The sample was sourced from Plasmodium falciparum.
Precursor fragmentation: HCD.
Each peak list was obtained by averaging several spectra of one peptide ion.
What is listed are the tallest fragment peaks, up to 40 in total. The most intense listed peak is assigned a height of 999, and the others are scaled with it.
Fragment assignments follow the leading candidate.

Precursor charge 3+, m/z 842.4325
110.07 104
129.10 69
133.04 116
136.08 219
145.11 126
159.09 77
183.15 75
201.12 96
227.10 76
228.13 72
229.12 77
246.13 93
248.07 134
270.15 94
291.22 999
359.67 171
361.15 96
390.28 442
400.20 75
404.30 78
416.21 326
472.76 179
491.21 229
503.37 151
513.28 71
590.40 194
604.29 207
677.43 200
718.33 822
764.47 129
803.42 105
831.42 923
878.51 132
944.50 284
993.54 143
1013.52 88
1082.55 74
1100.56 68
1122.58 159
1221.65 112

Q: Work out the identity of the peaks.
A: 291.22: y1 +K(+144.10), 390.28: y2 +V, 503.37: y3 +L, 590.40: y4 +S, 677.43: y5 +S, 764.47: y6 +S, 878.51: y7 +N, 993.54: y8 +D, 1122.58: y9 +E, 1221.65: y10 +V, 491.21: b3 +(+144.10)-GEC(+57.02), 604.29: b4 +I, 718.33: b5 +N, 831.42: b6 +L, 944.50: b7 +I, 1013.52: b8-H2O, 803.42: a6, 201.12: internal IS, 228.13: internal IN, 229.12: internal VE, 248.07: internal SC(+57.02), 361.15: internal ISC(+57.02), 133.04: imm C(cam), 145.11: tag ion

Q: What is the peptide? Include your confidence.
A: (+144.10)-GEC(+57.02)INLISC(+57.02)IVEDNSSSLVK(+144.10)
Probability: 99%
Also possible: nothing close

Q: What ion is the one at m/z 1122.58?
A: The signal at m/z 1122.58 corresponds to y9, namely the last 9 residues (EDNSSSLVK), charge 1+.

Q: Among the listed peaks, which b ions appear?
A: b3, b4, b5, b6 and b7.

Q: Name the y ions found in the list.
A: y1, y2, y3, y4, y5, y6, y7, y8, y9 and y10.